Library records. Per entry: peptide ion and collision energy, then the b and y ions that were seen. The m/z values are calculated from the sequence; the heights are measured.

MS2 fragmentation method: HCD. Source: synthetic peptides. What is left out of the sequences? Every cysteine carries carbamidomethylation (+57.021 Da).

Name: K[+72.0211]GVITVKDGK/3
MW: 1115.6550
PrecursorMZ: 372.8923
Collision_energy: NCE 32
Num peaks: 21
147.113 479 y1
204.134 966 y2
224.132 121 y4^2+
258.145 372 b2
273.666 88 y5^2+
286.176 21 b5^2+
319.161 422 y3
324.190 192 y6^2+
357.213 999 b3
380.732 355 y7^2+
447.256 594 y4
457.271 327 b8^2+
458.777 380 y9^2+
470.297 274 b4
485.782 22 b9^2+
546.325 347 y5
571.345 110 b5
647.372 633 y6
670.413 36 b6
760.456 161 y7
916.546 16 y9

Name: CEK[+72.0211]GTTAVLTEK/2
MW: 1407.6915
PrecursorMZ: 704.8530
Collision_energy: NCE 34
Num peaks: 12
147.113 381 y1
276.155 176 y2
377.203 411 y3
490.287 443 y4
547.218 417 b4
560.316 44 y10^2+
589.356 178 y5
660.393 145 y6
761.440 248 y7
862.488 192 y8
919.509 999 y9
1119.626 555 y10

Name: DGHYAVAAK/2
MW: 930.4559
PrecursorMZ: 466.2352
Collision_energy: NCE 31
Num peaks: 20
147.113 999 y1
173.056 16 b2
218.150 607 y2
230.150 38 y5^2+
237.093 15 b4^2+
289.187 224 y3
310.115 660 b3
357.664 40 b7^2+
380.211 548 y7^2+
388.255 108 y4
408.722 197 y8^2+
459.293 462 y5
473.178 234 b4
544.215 383 b5
622.356 817 y6
643.283 221 b6
714.321 337 b7
759.415 20 y7
785.358 89 b8
816.436 95 y8

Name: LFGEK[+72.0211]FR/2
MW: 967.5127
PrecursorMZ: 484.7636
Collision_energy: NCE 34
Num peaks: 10
175.119 649 y1
261.160 207 b2
318.181 84 b3
322.187 71 y2
326.177 48 y4^2+
428.222 29 y6^2+
522.303 140 y3
651.346 105 y4
708.367 999 y5
855.436 336 y6